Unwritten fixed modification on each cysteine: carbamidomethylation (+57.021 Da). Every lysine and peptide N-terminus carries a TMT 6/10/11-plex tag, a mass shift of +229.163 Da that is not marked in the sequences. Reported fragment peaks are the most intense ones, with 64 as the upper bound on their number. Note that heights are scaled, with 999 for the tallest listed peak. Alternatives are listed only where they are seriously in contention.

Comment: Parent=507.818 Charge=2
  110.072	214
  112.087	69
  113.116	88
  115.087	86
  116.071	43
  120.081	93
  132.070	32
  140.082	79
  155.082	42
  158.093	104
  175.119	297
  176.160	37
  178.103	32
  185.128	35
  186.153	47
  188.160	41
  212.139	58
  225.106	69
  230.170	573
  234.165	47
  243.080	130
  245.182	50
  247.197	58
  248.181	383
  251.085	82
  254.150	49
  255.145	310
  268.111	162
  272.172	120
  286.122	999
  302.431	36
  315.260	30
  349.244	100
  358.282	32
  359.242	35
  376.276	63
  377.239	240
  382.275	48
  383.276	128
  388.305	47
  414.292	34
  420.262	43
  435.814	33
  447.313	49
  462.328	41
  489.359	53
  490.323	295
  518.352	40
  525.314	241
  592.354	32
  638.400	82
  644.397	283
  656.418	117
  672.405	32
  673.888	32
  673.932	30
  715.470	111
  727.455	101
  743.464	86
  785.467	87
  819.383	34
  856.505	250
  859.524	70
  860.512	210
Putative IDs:
#1 FLPGVPR, probability 99%
Modifications: only the fixed ones | Molecular formula: C46[13C]4H80N11[15N]O10 | Theoretical neutral mass: 1013.6225 Da | Share of listed intensity explained: 41% | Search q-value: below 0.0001 | Protein: PRC-barrel domain-containing protein (Synpcc7942_2044, Q31LJ5) | Taxon: Synechococcus elongatus
Peak identities:
  175.119 y1
  272.172 y2
  525.314 y5
  638.400 y6
  377.239 b1
  490.323 b2
  644.397 b4
  743.464 b5
  158.093 y1-17
  255.145 y2-17
  349.244 a1
  462.328 a2
  715.470 a5
  254.150 internal PGV
  112.087 immonium R-17
  120.081 immonium F
  230.170 intact tag

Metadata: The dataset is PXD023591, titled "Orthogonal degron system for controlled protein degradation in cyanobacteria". In terms of species, the sample is from Synechococcus elongatus PCC 7942 = FACHB-805. Acetone precipitation, TFE-assisted reduction/alkylation, trypsin/LysC digestion, C18 StageTip cleanup, TMT labelling and pooling; nanoLC C18 125-min gradient on Q Exactive HF-X, top-15 HCD DDA. Experimental condition: strain: PCC 7942; method: TMT labelling, nanoLC-MS/MS Q Exactive HF-X, HCD DDA; mixed conditions: uninduced, 2 h induced, 4 h induced degron system (3 replicates each). Peptides were generated by digestion with trypsin.